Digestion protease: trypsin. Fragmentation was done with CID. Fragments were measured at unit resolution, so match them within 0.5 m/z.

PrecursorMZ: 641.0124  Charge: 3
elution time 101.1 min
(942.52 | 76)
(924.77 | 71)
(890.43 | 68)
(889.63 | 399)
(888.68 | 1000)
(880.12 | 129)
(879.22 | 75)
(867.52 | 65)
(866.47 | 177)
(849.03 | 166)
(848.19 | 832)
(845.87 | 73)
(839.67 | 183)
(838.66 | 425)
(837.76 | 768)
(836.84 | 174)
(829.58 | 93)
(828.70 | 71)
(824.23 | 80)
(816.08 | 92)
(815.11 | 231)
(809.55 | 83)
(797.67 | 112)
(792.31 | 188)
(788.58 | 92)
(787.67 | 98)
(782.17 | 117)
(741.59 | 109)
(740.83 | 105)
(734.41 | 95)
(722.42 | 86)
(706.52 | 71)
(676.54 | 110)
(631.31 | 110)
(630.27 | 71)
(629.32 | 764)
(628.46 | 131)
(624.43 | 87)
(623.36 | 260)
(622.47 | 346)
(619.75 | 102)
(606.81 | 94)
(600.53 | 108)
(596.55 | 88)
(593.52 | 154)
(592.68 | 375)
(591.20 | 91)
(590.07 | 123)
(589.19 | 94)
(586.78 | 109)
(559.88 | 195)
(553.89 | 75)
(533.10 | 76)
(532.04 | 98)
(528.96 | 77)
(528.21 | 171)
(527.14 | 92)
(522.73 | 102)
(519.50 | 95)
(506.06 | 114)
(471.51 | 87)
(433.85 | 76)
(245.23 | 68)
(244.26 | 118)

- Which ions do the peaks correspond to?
  722.42 (y7), 809.55 (y8), 866.47 (y9), 433.85 (y9++), 676.54 (y13++), 740.83 (y14++), 797.67 (y15++), 848.19 (y16++), 942.52 (b8), 528.21 (b9++), 600.53 (b11++), 629.32 (b12++), 829.58 (b16-H2O++), 867.52 (y9 13C)

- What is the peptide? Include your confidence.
  LLTLEDKELGSGNFGTVK (confidence 99%)